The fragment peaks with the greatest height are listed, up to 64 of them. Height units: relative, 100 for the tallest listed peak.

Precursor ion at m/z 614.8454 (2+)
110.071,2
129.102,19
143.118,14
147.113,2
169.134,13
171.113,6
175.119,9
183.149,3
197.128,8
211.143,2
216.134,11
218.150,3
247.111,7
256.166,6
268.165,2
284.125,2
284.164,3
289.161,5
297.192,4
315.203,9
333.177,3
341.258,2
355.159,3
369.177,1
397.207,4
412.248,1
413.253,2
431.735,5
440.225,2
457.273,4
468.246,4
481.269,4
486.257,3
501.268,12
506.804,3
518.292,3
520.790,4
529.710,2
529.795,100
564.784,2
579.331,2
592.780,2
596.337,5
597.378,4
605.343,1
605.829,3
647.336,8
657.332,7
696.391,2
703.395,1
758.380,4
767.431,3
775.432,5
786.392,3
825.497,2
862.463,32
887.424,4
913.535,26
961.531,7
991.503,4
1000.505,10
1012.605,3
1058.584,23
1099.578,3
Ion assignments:
y1 +R	175.119
y4 +TIE	518.292
y5 +E	647.336
y6 +K	775.432
y7 +S	862.463
y7(2+)	431.735
y8 +V	961.531
y8(2+)	481.269
y9 +P	1058.584
y9(2+)	529.795
y10(2+) +V	579.331
b2 +AV	171.113
b3 +P	268.165
y4-NH3	501.268
y9-H2O(2+)	520.790
a2	143.118
int. VP-CO	169.134
int. VP	197.128
Best candidate: AVPVSKETIER 0.90
Mods: none | Theoretical neutral mass: 1227.6823 Da | Backbone bonds with an ion: 8 of 10 | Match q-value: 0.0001 | Organism: Akkermansia muciniphila | Precursor neutral mass: 1227.676 Da | Residues the ladder does not order: T8-E10
Probably mixed in: SKVPLKDELAK [z=2] - y1 147.113, b2 216.134, y2 218.150, b3 315.203, y6 703.395, y8 913.535, y9 1012.605

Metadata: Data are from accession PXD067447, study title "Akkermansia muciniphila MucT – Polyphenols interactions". Source species: Akkermansia muciniphila ATCC BAA-835. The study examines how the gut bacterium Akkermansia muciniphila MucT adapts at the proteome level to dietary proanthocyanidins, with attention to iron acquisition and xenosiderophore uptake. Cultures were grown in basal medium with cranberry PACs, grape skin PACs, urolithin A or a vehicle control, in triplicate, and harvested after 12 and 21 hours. Digestion protease: trypsin. Instrument: Orbitrap Exploris 480, HCD.